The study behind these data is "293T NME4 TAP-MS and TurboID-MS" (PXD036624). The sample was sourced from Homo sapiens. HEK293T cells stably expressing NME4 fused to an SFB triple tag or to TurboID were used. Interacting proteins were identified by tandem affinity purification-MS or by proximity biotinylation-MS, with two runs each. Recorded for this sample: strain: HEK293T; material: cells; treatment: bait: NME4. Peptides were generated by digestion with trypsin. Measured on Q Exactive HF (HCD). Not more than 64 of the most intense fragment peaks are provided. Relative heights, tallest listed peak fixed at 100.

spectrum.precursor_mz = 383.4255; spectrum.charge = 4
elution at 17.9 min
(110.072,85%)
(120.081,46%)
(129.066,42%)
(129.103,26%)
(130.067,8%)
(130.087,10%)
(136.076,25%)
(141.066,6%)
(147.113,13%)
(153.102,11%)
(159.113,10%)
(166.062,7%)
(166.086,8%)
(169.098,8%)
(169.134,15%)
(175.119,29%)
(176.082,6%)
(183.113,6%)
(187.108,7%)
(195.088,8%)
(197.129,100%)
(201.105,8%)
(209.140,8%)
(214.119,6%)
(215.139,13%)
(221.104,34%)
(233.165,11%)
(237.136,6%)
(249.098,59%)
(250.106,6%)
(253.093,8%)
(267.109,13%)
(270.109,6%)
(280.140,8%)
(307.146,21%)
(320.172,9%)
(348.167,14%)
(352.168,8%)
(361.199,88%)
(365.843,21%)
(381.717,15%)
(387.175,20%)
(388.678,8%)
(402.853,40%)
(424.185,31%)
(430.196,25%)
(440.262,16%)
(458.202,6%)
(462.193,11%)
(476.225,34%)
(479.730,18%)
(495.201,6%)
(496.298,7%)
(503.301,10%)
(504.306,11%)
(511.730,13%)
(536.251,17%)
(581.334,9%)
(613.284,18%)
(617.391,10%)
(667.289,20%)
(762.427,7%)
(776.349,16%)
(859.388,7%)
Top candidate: EIEHVM(+15.99)YHDWR (0.99)
Mods: oxidation on M6; Calculated mass: 1529.6721 Da; Source protein: Small ribosomal subunit protein mS34 (MRPS34, P82930); Protein positions: 130-140; Taxon: Homo sapiens; Neutral mass: 1529.673 Da; Order not shown by the fragments: E1-E3
Interpreted peaks: [(110.072, "imm(H)"), (136.076, "imm(Y)"), (175.119, "y1"), (215.139, "a2"), (307.146, "y4++"), (361.199, "y2"), (387.175, "y8+++"), (388.678, "y5++"), (430.196, "y6-CH4SO++"), (462.193, "y6++"), (476.225, "y3"), (479.730, "y7-CH4SO++"), (511.730, "y7++"), (613.284, "y4"), (776.349, "y5"), (859.388, "y6-CH4SO")]